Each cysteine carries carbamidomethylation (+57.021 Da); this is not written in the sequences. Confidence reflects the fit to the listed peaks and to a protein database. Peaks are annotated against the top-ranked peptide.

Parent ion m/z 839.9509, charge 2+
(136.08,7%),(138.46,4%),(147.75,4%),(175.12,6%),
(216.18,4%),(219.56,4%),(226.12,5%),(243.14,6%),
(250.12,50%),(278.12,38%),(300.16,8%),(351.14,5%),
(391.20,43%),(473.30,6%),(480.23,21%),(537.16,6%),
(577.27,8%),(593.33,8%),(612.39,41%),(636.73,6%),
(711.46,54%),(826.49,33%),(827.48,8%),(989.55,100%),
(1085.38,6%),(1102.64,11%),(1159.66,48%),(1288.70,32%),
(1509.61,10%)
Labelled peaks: 136.08 imm. Y, 175.12 y1, 250.12 a2, 278.12 b2, 300.16 int LEG, 391.20 b3, 577.27 b5, 612.39 y6, 711.46 y7, 826.49 y8, 989.55 y9, 1102.64 y10, 1159.66 y11, 1288.70 y12
Peptide candidates:
* NYLEGIYN[Deamidated]VPVAAVR: secure, 99%
Chemical formula: C77H119N19O23
Theoretical neutral mass: 1677.8726 Da
Precursor mass error: +8.7 ppm
Protein match: Large ribosomal subunit protein uL23m (MRPL23, Q16540)
Residues: 55-69
Species: Homo sapiens
Neutral mass: 1677.887 Da
Order not fixed by the main ion series: N1-Y2, P10-V14

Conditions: The biological material was derived from Homo sapiens. Proteolytic enzyme: trypsin. The technique used to fragment the peptides was HCD.